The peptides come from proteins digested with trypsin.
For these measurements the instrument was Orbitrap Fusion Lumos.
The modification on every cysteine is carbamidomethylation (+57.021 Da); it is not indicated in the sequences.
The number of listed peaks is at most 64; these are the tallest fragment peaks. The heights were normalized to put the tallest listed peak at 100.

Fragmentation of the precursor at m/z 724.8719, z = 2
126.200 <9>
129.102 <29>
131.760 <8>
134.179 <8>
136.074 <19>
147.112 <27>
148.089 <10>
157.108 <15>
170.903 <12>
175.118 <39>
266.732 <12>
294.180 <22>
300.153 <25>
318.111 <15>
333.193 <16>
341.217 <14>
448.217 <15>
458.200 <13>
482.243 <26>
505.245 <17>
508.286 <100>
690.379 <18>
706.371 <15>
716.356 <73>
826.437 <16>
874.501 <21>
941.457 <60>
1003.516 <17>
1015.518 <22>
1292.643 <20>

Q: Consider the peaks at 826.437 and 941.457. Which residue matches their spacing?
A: The spacing of 115.020 matches aspartate (D), whose residue mass is 115.027.

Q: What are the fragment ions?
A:
175.12,y1 +R
508.29,y4 +GLY
1015.52,y9
1292.64,y11 +NY
505.25,b4
826.44,b7 +HAL
941.46,b8 +D
157.11,y1-H2O
716.36,parent-NH3^2
300.15,int(ALD)
136.07,immonium Y

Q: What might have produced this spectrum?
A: RNYAHALDGLYR
ID confidence: almost certain

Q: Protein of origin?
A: Mitochondrial dicarboxylate carrier (SLC25A10, Q9UBX3), residues 139 to 150.